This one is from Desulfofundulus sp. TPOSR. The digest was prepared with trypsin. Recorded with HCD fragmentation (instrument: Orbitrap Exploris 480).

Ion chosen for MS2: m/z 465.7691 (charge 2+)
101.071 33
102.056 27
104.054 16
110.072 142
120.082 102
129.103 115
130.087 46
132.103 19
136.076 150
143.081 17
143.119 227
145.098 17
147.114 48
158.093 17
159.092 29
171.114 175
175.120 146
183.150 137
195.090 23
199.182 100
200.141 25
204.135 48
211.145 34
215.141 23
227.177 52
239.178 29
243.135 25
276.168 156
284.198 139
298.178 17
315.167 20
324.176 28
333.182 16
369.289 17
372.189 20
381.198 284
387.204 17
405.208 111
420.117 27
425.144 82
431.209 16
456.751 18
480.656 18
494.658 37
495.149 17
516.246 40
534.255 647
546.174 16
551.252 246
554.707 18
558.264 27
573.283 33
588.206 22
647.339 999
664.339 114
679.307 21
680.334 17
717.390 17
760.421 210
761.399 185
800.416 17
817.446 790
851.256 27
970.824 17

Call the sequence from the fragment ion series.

The neutral mass of the precursor (m/z 465.7691, 2+) is 929.524 Da.

y ions: C-terminus first, starting mass water plus a proton (19.018):
y1 175.120: +156.102 = R
y2 276.168: +101.048 = T
y3 405.208: +129.040 = E
y4 534.255: +129.047 = E
y5 647.339: +113.084 = L/I
y6 760.421: +113.082 = L/I
y7 817.446: +57.025 = G
Remainder from the last y ion to MH+: 113.08 = L/I

b series, read from the N-terminus, starting from a proton (1.007):
b2 171.114: +170.107 = tentatively A + V, or G + L/I, order unknown
b3 284.198: +113.084 = L/I

LGIIEETR is the matched peptide, and its calculated mass is 929.518 Da. Telling L from I takes more than these masses.

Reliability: very strong
Labelled peaks: 647.339 -> y5 | 817.446 -> y7 | 534.255 -> y4 | 143.119 -> a2 | 760.421 -> y6 | 171.114 -> b2 | 276.168 -> y2 | 175.120 -> y1 | 284.198 -> b3 | 405.208 -> y3 | 199.182 -> int(II-CO) | 227.177 -> int(II) | 516.246 -> y4-H2O | 324.176 -> y5++ | 102.056 -> imm E | 243.135 -> int(IE) | 215.141 -> int(IE-CO) | 315.167 -> y5-H2O++ | 158.093 -> y1-NH3 | 387.204 -> y3-H2O | 800.416 -> y7-NH3